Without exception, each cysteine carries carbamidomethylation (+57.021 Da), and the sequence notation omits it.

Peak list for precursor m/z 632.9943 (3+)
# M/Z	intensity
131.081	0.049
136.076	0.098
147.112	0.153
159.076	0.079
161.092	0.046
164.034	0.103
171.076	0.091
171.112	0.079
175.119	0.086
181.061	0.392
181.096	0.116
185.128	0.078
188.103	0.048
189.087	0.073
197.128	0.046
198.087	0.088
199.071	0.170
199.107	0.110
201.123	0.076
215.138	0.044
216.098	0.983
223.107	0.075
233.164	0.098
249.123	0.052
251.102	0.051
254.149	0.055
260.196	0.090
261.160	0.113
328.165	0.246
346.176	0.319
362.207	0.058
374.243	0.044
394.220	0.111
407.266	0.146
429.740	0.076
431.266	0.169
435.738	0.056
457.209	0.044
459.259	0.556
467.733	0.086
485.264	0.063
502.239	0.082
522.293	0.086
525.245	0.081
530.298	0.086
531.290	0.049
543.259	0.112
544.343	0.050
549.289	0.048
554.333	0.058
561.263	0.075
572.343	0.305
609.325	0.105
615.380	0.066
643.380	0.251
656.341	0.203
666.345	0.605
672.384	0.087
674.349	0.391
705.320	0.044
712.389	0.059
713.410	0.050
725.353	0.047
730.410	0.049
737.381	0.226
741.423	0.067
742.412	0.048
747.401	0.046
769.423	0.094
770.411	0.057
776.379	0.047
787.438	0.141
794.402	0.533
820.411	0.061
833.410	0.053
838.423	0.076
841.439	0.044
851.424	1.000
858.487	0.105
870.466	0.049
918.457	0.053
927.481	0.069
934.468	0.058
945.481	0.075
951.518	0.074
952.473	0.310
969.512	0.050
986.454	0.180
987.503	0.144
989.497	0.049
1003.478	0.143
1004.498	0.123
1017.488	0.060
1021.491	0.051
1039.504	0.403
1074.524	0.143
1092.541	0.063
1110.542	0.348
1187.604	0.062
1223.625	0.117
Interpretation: SQPTFLIASTGGAGSDFLK
Estimated confidence: near certain, 99%
Molecular formula: C85H133N21O28 | Calculated mass: 1895.9629 Da | Precursor mass error: -1.0 ppm | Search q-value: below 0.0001 | Precursor neutral mass: 1895.961 Da
Assigned peaks: 131.08 = internal AS-CO, 147.11 = y1, 159.08 = internal AS, 161.09 = internal ST-CO, 171.08 = internal ST-H2O, 171.11 = internal PT-CO, 181.10 = internal PT-H2O, 185.13 = internal IA, 188.10 = a2, 189.09 = internal ST, 198.09 = b2-H2O, 199.07 = b2-NH3, 199.11 = internal PT, 216.10 = b2, 233.16 = internal FL-CO, 249.12 = internal TF, 260.20 = y2, 261.16 = internal FL, 328.17 = internal PTF-H2O, 346.18 = internal PTF, 362.21 = internal TFL, 374.24 = internal FLI, 407.27 = y3, 459.26 = internal PTFL, 467.73 = y10-H2O(2+), 522.29 = y4, 543.26 = b5-H2O, 561.26 = b5, 572.34 = internal PTFLI, 609.33 = y5, 643.38 = internal PTFLIA, 656.34 = b6-H2O, 666.35 = y6, 674.35 = b6, 737.38 = y7, 769.42 = b7-H2O, 770.41 = b7-NH3, 787.44 = b7, 794.40 = y8, 833.41 = y9-H2O, 841.44 = y17(2+), 851.42 = y9, 934.47 = y10-H2O, 952.47 = y10, 1021.49 = y11-H2O, 1039.50 = y11, 1110.54 = y12, 1223.63 = y13

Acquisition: Recorded for this sample: organism: Synechococcus; treatment: cyanophage infection. Protease for the digest: trypsin. Fragmentation: HCD; instrument: Q Exactive.